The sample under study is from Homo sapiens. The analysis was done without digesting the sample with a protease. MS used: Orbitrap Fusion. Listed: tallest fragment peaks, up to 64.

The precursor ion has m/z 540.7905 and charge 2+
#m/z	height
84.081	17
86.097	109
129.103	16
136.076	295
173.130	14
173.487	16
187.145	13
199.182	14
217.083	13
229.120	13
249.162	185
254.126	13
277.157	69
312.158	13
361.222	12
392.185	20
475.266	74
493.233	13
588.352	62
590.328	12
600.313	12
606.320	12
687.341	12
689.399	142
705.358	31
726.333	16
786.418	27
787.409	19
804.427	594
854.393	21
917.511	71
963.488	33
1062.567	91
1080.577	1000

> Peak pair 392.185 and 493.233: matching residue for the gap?
With a residue mass of 101.048, threonine (T) matches the gap of 101.048.

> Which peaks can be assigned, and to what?
361.222 y3 +RSV, 475.266 y4 +N, 588.352 y5 +I, 689.399 y6 +T, 804.427 y7 +D, 917.511 y8 +L, 277.157 b2 +YL, 392.185 b3 +D, 493.233 b4 +T, 606.320 b5 +I, 963.488 b8 +NRS, 786.418 y7-H2O, 249.162 a2, 1080.577 p, 217.083 internal DT, 229.120 internal LD, 86.097 imm(L/I), 136.076 imm(Y)

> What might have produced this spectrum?
YLDTINRSV (99%)

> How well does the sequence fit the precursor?
The theoretical m/z is 540.7878, which gives an error of +4.9 ppm.

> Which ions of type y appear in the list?
y3, y4, y5, y6, y7 and y8.